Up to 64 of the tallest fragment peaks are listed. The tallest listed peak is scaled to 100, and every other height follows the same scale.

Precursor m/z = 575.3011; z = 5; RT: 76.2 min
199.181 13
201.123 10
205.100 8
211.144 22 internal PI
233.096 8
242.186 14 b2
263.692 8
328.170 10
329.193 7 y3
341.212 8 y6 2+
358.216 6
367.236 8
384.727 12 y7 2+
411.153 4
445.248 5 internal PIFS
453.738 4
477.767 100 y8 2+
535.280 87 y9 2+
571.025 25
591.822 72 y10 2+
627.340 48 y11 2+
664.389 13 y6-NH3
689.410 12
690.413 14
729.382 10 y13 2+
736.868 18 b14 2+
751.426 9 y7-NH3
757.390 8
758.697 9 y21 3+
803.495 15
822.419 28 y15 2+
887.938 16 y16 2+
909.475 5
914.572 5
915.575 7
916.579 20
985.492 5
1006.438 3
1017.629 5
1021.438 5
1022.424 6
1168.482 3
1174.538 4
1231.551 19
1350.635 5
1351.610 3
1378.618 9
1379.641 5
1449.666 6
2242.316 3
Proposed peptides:
1. IKPIFSFAGHMGEGFALDWSPRVPGR (0.99)
Formula: C134H198N36O33S
Explained intensity: 64%
Bonds covered: 13 of 25
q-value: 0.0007
From protein: Glutamate-rich WD repeat-containing protein 1 (Grwd1, Q810D6)
Taxon: Mus musculus
Order taken from the database: I1-K2, P3-F5, S6-H10, G12-E13, P21-V23, P24-R26

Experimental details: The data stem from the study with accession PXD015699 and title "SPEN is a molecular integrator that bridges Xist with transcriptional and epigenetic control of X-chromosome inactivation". The sample was obtained from Mus musculus. Sample details: material: nuclear extract; extract: GFP-trap immunoprecipitate. The digest was prepared with trypsin. Acquired on Q Exactive HF-X with HCD.